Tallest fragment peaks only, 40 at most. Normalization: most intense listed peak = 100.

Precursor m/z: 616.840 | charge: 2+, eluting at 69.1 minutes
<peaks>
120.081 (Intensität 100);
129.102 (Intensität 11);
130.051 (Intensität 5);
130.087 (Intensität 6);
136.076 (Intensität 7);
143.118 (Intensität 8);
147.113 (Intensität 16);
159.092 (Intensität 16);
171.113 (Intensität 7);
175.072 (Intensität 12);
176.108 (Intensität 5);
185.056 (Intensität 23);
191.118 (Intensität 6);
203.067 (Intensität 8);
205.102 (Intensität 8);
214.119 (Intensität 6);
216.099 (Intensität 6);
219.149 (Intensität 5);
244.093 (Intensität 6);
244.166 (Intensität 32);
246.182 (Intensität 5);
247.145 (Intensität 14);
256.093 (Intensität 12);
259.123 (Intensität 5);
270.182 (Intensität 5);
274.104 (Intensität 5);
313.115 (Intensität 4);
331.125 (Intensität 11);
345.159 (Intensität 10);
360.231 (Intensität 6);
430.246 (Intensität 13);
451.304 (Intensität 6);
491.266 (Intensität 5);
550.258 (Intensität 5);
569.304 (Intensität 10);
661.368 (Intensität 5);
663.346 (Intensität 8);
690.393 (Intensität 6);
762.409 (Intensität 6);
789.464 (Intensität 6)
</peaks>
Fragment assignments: 120.081 [Imm-F] | 129.102 [y1-H2O] | 130.087 [y1-NH3] | 143.118 [internal GI-CO] | 147.113 [y1] | 159.092 [Imm-W] | 171.113 [internal GI] | 175.072 [a2] | 185.056 [b2-H2O] | 203.067 [b2] | 216.099 [internal SAG] | 219.149 [internal VF-CO] | 244.166 [y2] | 247.145 [internal VF] | 256.093 [b3-H2O] | 270.182 [internal GIV] | 274.104 [b3] | 313.115 [b4-H2O] | 331.125 [b4] | 360.231 [internal IVF] | 430.246 [y3] | 690.393 [y5] | 789.464 [y6]
Peptide candidates:
- DSAGIVFIWPK (99%)
Modifications: none
Molecular formula: C60H89N13O15
Calculated monoisotopic mass: 1231.6601 Da
Explained intensity: 76%
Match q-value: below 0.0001
From protein: GGDEF domain-containing protein (HMPREF9195_01589, A0AA87TEL5)
Observed mass: 1231.665 Da

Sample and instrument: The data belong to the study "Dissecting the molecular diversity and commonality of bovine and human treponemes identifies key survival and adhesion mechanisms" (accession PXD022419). Recorded for this sample: material: cell pellet. Proteins were proteolysed with trypsin. Data acquired on Q Exactive.